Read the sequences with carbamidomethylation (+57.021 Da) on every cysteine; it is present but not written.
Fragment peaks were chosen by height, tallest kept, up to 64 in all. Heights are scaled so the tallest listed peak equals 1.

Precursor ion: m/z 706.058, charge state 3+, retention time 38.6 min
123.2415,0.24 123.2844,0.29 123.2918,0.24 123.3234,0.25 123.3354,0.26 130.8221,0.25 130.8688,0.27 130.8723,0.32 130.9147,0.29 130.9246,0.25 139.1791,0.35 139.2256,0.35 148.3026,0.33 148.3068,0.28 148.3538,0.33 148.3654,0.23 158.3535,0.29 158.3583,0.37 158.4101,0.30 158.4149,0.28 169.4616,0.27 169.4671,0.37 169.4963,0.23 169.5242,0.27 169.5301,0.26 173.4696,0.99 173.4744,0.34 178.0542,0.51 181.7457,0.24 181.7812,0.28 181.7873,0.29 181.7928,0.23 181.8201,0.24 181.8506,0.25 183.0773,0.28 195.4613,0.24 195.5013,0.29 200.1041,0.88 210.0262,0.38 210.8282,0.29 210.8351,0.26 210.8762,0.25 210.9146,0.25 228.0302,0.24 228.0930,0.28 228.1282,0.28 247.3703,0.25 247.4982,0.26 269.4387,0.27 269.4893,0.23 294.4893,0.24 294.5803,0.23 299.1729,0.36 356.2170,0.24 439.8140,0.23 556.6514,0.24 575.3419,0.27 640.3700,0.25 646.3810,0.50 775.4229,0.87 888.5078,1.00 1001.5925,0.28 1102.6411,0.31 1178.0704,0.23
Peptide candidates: {"AQVLDIVSGMTLLEASELVK": 0.90}
Modifications: none | Formula: C93H162N22O31S | Share of listed intensity explained: 25% | Cleavages seen: 9 of 19 | Source protein: Large ribosomal subunit protein bL12 (rplL, Q1Q129) | Location: 17-36 | Protein's organism: Kuenenia stuttgartiensis | Precursor neutral mass: 2115.152 Da | Order taken from the database: A1-Q2, L4-I6, V7-M10, S16-K20
Ion assignments: 888.5078 y8, 200.1041 b2, 775.4229 y7, 646.3810 y6, 299.1729 b3, 1102.6411 y10, 1001.5925 y9, 183.0773 b2-NH3, 575.3419 y5, 640.3700 b6, 356.2170 internal LLE

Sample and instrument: Organism of origin: Candidatus Kuenenia stuttgartensis. Sample details: run type: fraction series; strain: CSTR1; material: cell extract; extract: size exclusion fraction F4 (0.5 mL); fraction: F4. Proteins were proteolysed with trypsin. Instrument used: Orbitrap Fusion. Fragmentation used: HCD.